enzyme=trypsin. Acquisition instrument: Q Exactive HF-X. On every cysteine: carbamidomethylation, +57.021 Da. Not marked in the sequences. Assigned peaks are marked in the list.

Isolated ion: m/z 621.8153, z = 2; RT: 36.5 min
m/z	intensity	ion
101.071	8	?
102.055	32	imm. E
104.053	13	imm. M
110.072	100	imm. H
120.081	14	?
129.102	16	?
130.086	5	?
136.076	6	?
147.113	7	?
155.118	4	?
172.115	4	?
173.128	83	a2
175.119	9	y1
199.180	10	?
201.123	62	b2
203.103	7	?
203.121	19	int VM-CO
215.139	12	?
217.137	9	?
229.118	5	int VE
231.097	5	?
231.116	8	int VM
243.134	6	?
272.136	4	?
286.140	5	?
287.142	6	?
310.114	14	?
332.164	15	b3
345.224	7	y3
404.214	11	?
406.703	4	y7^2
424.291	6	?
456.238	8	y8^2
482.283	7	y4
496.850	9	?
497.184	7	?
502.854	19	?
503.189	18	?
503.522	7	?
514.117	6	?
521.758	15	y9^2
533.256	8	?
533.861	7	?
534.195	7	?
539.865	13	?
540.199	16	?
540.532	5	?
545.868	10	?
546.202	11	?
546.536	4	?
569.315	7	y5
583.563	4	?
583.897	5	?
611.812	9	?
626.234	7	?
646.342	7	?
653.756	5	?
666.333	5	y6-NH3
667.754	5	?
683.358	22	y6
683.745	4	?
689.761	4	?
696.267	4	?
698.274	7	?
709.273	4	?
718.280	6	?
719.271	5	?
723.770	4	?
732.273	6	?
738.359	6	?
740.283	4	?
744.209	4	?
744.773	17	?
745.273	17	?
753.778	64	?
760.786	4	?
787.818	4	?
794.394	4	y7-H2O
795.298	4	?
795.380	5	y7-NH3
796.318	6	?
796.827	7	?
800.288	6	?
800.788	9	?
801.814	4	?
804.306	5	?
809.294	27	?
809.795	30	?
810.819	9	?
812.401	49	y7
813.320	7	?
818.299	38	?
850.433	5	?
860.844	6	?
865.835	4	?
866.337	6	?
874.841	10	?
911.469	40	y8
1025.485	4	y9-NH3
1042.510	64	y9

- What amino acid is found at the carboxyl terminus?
  Arginine, written R.

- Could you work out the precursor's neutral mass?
  It is 1241.616 Da, since (m/z − 1.00728) × 2 gives that value.

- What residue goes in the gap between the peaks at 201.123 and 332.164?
  For a gap of 131.041, the match is methionine (M), with residue mass 131.040.

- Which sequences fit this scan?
  TVMVENSHGLR, confident, 99%

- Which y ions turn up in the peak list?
  y1, y3, y4, y5, y6, y7, y8 and y9.

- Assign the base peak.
  m/z 110.072 is labelled imm. H, which refers to the immonium ion of histidine.

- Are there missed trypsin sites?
  None were missed.